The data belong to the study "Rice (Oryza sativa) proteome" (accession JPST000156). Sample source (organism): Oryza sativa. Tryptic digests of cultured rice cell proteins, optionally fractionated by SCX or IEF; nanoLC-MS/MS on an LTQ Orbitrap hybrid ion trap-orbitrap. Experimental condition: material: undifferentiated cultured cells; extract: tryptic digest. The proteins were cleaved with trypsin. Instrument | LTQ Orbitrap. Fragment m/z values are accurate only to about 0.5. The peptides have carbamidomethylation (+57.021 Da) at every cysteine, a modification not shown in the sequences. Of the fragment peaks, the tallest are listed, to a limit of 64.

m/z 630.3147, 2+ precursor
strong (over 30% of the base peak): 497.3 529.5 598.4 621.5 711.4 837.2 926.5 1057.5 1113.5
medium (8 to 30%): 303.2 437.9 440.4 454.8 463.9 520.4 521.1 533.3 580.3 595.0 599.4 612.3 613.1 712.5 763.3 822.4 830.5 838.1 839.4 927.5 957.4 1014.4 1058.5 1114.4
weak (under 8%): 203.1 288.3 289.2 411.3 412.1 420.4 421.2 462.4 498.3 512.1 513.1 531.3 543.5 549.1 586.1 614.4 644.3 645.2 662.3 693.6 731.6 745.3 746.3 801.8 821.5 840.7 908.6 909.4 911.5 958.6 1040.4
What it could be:
- AMMSQLTGHGVK | 0.99
Mods: none
Chemical formula: C52H90N16O16S2
Monoisotopic mass: 1258.6162 Da
Precursor error: -1.1 ppm
Matched intensity: 79%
Backbone bonds with an ion: 11 of 11
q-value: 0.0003
Measured neutral mass: 1258.615 Da
Residues the ladder does not order: none
Labelled peaks: {"b2": 203.1, "y3": 303.2, "y8++": 420.4, "y4": 440.4, "y9-H2O++": 454.8, "y9++": 463.9, "y5": 497.3, "y5 iso1": 498.3, "y10-H2O++": 520.4, "y10++": 529.5, "b5-H2O": 531.3, "b5": 549.1, "y6-H2O": 580.3, "y11++": 595.0, "y6": 598.4, "y6 iso1": 599.4, "precursor-H2O++": 621.5, "b6-H2O": 644.3, "b6": 662.3, "y7": 711.4, "y7 iso1": 712.5, "b7-H2O": 745.3, "b7": 763.3, "y8-H2O": 821.5, "y8-NH3": 822.4, "y8": 839.4, "y9-H2O": 908.6, "y9": 926.5, "y9 iso1": 927.5, "b9": 957.4, "b9 iso1": 958.6, "b10": 1014.4, "y10": 1057.5, "y10 iso1": 1058.5, "b11": 1113.5, "b11 iso1": 1114.4}